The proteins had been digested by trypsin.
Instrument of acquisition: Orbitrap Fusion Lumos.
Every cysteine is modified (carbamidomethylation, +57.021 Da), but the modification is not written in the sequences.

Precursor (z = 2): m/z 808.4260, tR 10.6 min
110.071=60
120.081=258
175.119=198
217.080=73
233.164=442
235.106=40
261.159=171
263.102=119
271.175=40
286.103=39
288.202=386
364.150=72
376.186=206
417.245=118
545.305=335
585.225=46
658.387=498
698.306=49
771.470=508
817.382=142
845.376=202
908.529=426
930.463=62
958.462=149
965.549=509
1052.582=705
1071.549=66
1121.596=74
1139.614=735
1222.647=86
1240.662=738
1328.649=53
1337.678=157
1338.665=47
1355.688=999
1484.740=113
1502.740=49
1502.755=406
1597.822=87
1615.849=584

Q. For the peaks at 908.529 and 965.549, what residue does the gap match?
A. The step is 57.020; glycine (G) has residue mass 57.021 and matches it.

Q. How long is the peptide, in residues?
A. Peptide length = 14 residues.

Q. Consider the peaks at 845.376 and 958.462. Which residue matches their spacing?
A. Subtraction gives 113.086, which matches the residue mass of leucine or isoleucine (L/I) (113.084).

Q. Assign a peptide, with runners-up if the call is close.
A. IFDTSSGHLIQELR
Conf.: 0.99
Not ruled out: nothing close

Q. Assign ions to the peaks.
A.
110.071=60 imm. H
120.081=258 imm. F
175.119=198 y1
217.080=73 int DT
233.164=442 a2
235.106=40 int FD-CO
261.159=171 b2
263.102=119 int FD
271.175=40 y2-NH3
286.103=39 unassigned
288.202=386 y2
364.150=72 int FDT
376.186=206 b3
417.245=118 y3
545.305=335 y4
585.225=46 unassigned
658.387=498 y5
698.306=49 unassigned
771.470=508 y6
817.382=142 a8
845.376=202 b8
908.529=426 y7
930.463=62 a9
958.462=149 b9
965.549=509 y8
1052.582=705 y9
1071.549=66 b10
1121.596=74 y10-H2O
1139.614=735 y10
1222.647=86 y11-H2O
1240.662=738 y11
1328.649=53 b12
1337.678=157 y12-H2O
1338.665=47 y12-NH3
1355.688=999 y12
1484.740=113 y13-H2O
1502.740=49 unassigned
1502.755=406 y13
1597.822=87 unassigned
1615.849=584 p